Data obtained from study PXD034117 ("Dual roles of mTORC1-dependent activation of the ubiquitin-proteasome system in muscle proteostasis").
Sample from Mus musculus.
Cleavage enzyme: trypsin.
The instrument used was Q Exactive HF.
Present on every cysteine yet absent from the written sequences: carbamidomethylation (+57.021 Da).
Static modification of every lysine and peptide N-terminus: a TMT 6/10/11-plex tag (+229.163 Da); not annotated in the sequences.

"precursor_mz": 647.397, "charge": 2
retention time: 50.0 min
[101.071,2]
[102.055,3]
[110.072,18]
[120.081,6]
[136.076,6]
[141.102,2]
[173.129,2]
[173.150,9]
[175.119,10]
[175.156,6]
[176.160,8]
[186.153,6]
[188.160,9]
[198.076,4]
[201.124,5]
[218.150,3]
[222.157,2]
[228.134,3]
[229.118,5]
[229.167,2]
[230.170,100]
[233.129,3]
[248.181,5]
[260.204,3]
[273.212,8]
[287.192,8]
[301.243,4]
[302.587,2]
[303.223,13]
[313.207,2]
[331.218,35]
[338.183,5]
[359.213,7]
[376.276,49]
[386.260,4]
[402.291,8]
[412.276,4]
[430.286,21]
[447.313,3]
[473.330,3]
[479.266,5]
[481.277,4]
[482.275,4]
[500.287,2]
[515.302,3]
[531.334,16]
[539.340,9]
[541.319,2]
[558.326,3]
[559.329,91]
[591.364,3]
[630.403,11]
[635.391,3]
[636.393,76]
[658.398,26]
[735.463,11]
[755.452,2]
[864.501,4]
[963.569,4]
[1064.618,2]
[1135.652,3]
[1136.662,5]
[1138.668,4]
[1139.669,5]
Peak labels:
y1 +K 376.276
y2 +Y 539.340
y3 +P 636.393
y4 +V 735.463
y5 +E 864.501
y6 +V 963.569
b1 +T 331.218
b2 +V 430.286
b3 +E 559.329
b4 +V 658.398
b5 +P 755.452
b2-H2O 412.276
b3-H2O 541.319
a1 303.223
a2 402.291
a3 531.334
a4 630.403
int VE-CO 201.124
int VE 229.118
imm E 102.055
imm Y 136.076
cleaved tag 230.170
Likeliest peptide: TVEVPYK (99%)
Modified residues: only the fixed ones
Chemical formula: C55[13C]8H102N10[15N]2O16
Theoretical neutral mass: 1292.7746 Da
Bond coverage: 6 of 6
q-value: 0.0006
Protein's organism: Mus musculus
Neutral mass: 1292.779 Da